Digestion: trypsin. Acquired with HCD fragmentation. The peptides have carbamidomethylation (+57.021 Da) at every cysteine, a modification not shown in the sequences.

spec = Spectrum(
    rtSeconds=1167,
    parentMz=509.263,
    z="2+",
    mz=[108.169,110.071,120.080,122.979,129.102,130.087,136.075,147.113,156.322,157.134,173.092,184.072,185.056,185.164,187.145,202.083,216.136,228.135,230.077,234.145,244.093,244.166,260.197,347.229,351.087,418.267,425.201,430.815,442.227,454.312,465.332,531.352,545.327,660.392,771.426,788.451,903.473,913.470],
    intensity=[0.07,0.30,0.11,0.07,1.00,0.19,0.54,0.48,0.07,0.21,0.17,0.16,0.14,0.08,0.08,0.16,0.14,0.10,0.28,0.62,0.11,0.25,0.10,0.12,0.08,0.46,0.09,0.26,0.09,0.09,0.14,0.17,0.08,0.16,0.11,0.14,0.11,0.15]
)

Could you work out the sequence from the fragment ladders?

With m/z 509.263 and charge 2+, the precursor has a neutral mass of 1016.511 Da.

Reading from the C-terminal end, the y series starts at water plus a proton (19.018):
y1 147.113: +128.095 = K
y2 234.145: +87.032 = S
y3 347.229: +113.084 = L/I
y4 418.267: +71.038 = A
y5 531.352: +113.085 = L/I
y6 660.392: +129.040 = E
y7 788.451: +128.059 = Q
y8 903.473: +115.022 = D
Subtracting the last y ion from MH+: 114.05 = N

matched_peptide = NDQEIAISK; calculated_mass = 1016.514 Da. The steps do not tell L from I, so the letters chosen there are not shown by the ladders.

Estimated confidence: 99%
Peak labels: 129.102 [y1-H2O], 234.145 [y2], 147.113 [y1], 418.267 [y4], 230.077 [b2], 130.087 [y1-NH3], 531.352 [y5], 660.392 [y6], 202.083 [a2], 216.136 [y2-H2O], 788.451 [y7], 347.229 [y3], 771.426 [y7-NH3], 903.473 [y8], 244.093 [int(DQ)], 442.227 [int(QEIA)]